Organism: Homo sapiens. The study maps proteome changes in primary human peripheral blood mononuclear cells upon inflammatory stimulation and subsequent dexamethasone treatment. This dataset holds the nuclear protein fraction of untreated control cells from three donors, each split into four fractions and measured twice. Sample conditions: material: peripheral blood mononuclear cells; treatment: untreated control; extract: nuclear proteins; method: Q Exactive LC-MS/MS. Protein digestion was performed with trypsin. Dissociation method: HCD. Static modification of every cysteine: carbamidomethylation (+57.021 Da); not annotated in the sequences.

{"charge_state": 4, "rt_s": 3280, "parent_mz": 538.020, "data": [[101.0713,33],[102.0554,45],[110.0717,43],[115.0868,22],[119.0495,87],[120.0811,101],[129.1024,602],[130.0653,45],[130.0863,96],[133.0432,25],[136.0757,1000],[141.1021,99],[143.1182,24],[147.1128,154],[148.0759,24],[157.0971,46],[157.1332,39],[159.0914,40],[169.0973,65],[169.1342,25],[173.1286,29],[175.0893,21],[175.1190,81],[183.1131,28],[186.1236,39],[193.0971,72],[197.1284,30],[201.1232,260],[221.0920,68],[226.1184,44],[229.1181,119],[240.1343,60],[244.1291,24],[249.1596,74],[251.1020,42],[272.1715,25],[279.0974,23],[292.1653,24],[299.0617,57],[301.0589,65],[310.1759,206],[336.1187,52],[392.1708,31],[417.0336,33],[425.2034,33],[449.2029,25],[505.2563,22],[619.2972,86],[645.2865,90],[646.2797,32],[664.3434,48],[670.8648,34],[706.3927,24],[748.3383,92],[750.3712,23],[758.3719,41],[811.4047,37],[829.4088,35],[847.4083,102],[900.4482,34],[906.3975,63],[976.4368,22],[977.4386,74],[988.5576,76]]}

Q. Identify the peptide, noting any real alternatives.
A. YGVEKDKWDKAALGYDYK
Conf.: secure
Could also be: none close

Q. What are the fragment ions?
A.
mz,ion
102.06,Imm-E
129.10,y1-H2O
130.09,y1-NH3
136.08,Imm-Y
147.11,y1
159.09,Imm-W
193.10,a2
221.09,b2
292.17,a3
310.18,y2
336.12,GYD internal
425.20,y3
449.20,b4
645.29,y5
758.37,y6
811.40,y7-H2O
829.41,y7
900.45,y8

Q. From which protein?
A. Hematopoietic lineage cell-specific protein (HCLS1, P14317), residues 161 to 178.

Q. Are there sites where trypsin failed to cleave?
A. 3 left uncut: after K5, K7 and K10.

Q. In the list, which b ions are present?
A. b2 and b4.

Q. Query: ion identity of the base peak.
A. m/z 136.0757 is assigned as Imm-Y, that is, the immonium ion of tyrosine.